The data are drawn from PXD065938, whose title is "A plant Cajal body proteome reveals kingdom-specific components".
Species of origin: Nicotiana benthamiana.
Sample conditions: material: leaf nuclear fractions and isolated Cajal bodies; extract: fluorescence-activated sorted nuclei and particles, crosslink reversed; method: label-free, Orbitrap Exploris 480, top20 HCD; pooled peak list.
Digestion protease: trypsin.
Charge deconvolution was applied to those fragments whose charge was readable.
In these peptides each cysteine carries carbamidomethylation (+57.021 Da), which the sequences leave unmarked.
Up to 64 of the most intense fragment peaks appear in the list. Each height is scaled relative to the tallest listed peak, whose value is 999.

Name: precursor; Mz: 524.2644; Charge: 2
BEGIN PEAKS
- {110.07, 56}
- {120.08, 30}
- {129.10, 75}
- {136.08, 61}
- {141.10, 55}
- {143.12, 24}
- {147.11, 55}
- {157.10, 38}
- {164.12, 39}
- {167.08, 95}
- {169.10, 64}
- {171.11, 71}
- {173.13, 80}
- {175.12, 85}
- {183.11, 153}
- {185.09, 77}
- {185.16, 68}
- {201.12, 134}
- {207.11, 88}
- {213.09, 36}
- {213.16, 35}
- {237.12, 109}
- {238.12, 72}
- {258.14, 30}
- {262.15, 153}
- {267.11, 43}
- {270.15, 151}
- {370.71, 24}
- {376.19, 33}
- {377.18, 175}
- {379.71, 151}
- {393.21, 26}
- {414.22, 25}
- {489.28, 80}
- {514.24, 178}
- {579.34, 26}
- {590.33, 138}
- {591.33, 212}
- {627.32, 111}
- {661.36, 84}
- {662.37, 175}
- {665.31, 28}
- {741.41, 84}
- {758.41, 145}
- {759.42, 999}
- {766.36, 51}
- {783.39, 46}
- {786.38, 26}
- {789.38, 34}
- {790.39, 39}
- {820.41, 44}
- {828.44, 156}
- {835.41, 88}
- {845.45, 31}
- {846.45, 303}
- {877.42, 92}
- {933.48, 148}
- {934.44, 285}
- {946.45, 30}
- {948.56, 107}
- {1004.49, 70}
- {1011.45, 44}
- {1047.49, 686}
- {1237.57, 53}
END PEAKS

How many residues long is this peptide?
It contains 9 residues.

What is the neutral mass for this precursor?
Take the m/z, subtract 1.00728, multiply what remains by 2, and you get 1046.514 Da.

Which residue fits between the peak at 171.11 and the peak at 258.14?
A gap of 87.03 fits serine (S), residue mass 87.03.

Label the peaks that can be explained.
mz,ion
175.12,y1
262.15,y2
377.18,y3
514.24,y4
627.32,y5
790.39,y6
877.42,y7
934.44,y8
171.11,b2
258.14,b3
786.38,b7
143.12,a2
110.07,H immonium
136.08,Y immonium

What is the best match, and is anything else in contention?
IGSYIHDSR
P(correct): 99%

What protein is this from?
Elongation factor Ts, mitochondrial (LOC104245598, A0A1U7Y8T5, Nicotiana sylvestris), residues 650 to 658; number of other genes with the same peptide: 3.

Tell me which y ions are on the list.
y1, y2, y3, y4, y5, y6, y7 and y8.

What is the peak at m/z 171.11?
That's b2 at m/z 171.11, in other words the first 2 residues (IG), charge 1+.

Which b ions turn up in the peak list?
b2, b3 and b7.